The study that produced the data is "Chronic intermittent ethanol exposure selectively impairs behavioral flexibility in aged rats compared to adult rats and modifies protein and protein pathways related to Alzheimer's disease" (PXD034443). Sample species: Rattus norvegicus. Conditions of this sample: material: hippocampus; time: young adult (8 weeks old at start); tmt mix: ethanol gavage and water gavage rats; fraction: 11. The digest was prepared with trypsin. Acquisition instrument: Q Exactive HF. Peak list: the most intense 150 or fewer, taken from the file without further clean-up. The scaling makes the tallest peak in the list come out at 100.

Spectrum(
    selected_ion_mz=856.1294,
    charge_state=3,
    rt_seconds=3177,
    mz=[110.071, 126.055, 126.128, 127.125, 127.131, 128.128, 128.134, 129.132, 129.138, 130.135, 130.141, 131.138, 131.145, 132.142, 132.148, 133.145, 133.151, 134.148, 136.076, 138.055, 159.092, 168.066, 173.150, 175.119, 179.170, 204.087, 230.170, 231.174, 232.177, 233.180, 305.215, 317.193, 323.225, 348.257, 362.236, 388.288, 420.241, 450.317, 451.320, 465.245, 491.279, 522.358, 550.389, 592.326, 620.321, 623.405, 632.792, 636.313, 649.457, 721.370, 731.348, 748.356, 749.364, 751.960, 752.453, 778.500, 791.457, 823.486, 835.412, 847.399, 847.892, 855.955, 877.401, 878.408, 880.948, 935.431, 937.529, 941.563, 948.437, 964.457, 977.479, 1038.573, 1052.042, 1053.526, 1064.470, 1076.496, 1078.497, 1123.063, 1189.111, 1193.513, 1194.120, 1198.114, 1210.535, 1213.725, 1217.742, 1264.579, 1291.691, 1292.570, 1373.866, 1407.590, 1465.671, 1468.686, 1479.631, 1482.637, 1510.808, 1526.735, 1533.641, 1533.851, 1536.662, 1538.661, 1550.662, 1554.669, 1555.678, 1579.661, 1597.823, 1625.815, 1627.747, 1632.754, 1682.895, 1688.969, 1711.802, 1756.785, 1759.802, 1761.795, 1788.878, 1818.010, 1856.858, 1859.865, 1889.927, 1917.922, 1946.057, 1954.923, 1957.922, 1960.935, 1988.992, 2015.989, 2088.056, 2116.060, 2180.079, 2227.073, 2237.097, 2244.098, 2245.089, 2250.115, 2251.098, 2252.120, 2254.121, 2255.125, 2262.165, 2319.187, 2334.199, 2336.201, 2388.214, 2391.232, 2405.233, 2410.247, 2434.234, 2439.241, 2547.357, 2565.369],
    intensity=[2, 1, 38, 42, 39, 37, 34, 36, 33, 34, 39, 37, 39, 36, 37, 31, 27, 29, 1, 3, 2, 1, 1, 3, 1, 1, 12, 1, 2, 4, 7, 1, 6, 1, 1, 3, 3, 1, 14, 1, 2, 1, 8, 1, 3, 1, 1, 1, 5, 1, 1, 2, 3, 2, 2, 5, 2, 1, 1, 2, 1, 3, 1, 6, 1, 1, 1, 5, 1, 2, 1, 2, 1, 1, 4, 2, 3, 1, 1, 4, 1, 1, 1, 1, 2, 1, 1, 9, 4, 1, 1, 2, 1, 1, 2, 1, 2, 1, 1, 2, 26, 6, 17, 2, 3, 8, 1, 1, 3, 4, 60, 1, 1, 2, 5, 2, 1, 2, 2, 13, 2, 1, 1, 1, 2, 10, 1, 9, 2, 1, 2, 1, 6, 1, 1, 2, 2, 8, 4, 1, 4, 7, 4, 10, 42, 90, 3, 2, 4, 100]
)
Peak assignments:
y1	451.32
y2	550.39
y3	649.46
y4	778.50
y5	941.56
y6	1373.87
y7^2	751.96
y9	1688.97
y10	1818.01
b1	362.24
b2	491.28
b3	620.32
b4	749.36
b5	878.41
b6	935.43
b7	1064.47
b8	1193.51
b9	1625.82
b10	1788.88
b11	1917.92
b13	2116.06
b4-H2O	731.35
a3	592.33
a4	721.37
a9	1597.82
a11	1889.93
a13	2088.06
imm Y	136.08
whole tag	305.22
reporter	126.13
reporter	127.13
reporter	127.13
reporter	128.13
reporter	128.13
reporter	129.13
reporter	129.14
reporter	130.14
reporter	130.14
reporter	131.14
reporter	131.15
reporter	132.14
reporter	132.15
reporter	133.15
reporter	133.15
reporter	134.15
Proposed peptide: [TMTpro]-GEEEEGEEK[TMTpro]YEVVK[TMTpro]
P(correct): 0.99
Runners-up: none
Elemental formula: C94[13C]21H183N19[15N]6O39
Calculated mass: 2565.3632 Da
Share of listed intensity explained: 55%
Protein match: Zinc finger protein 771 (Zfp771, F1M1R7)
Organism: Rattus norvegicus
Residues the ladder does not order: none